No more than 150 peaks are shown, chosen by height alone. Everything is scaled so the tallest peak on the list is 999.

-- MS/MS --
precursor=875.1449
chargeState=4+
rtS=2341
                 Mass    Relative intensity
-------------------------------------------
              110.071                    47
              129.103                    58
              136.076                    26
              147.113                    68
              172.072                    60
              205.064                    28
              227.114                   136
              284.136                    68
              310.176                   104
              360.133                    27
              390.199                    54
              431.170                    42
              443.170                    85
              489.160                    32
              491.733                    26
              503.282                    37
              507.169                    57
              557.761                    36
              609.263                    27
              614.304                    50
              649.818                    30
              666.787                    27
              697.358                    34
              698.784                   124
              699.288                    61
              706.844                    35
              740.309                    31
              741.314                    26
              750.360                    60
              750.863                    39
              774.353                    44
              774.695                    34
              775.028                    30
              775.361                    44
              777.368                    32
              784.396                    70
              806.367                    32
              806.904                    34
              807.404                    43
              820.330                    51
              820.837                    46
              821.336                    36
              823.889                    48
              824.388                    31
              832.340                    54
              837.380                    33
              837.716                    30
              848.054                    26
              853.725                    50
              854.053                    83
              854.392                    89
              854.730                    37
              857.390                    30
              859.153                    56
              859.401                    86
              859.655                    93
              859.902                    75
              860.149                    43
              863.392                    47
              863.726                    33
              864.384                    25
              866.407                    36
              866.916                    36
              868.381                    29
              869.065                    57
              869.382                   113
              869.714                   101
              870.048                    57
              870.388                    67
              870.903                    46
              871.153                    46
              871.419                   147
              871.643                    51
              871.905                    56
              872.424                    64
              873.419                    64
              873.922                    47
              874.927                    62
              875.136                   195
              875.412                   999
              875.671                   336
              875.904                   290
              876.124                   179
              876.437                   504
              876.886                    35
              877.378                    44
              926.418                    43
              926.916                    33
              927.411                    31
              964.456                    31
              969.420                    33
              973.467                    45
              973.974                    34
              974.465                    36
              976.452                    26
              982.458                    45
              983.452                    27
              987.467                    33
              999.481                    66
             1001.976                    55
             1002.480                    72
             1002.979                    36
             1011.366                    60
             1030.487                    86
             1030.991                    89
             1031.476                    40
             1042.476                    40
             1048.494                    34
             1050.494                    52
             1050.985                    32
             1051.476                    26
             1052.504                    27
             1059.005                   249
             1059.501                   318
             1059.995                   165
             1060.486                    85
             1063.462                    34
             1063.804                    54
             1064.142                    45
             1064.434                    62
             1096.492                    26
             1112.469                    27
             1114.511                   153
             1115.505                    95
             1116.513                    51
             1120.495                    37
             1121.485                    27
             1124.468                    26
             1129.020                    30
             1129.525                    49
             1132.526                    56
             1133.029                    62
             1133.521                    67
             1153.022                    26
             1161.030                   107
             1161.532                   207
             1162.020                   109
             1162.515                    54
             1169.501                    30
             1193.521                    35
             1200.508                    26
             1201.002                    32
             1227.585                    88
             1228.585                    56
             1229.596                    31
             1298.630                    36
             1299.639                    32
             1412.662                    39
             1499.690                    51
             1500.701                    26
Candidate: AGEHDVMKDEGPEEDLVVAEQHIHPM(ox)YDYK - high, 90%
Chemical formula: C151H225N39O53S2
Precursor mass error: -1.3 ppm
Matched intensity: 16%
Precursor neutral mass: 3496.550 Da
Order taken from the database: G2-V6, D9-E10, P12-E14, A19-I23, P25-D28
Peak annotations: 147.113 -> y1 | 310.176 -> y2 | 832.340 -> y6 | 969.420 -> y7 | 774.353 -> y12(2+) | 823.889 -> y13(2+) | 987.467 -> y16(2+) | 877.378 -> y22(3+) | 857.390 -> y29(4+) | 609.263 -> b6 | 740.309 -> b7 | 868.381 -> b8 | 1112.469 -> b10 | 1169.501 -> b11 | 820.330 -> b15(2+) | 876.886 -> b16(2+) | 926.418 -> b17(2+) | 1063.462 -> b28(3+) | 129.103 -> y1-18 | 1412.662 -> y11-64 | 859.153 -> precursor-64(4+) | 870.903 -> precursor-17(4+) | 110.071 -> immonium H | 136.076 -> immonium Y | 741.314 -> b7 isotope | 820.837 -> b15(2+) isotope | 821.336 -> b15(2+) 2nd isotope | 824.388 -> y13(2+) isotope | 859.401 -> precursor-64(4+) isotope | 859.655 -> precursor-64(4+) 2nd isotope | 859.902 -> precursor-64(4+) 3rd isotope | 871.153 -> precursor-17(4+) isotope | 926.916 -> b17(2+) isotope | 927.411 -> b17(2+) 2nd isotope | 1063.804 -> b28(3+) isotope | 1064.142 -> b28(3+) 2nd isotope

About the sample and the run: The sample was sourced from Scophthalmus maximus. Sample details: material: liver lipid droplets; time: 48 hours post-injection; treatment: PBS injection (control). Digestion of the proteins employed trypsin. Acquisition details: instrument Q Exactive HF, fragmentation HCD.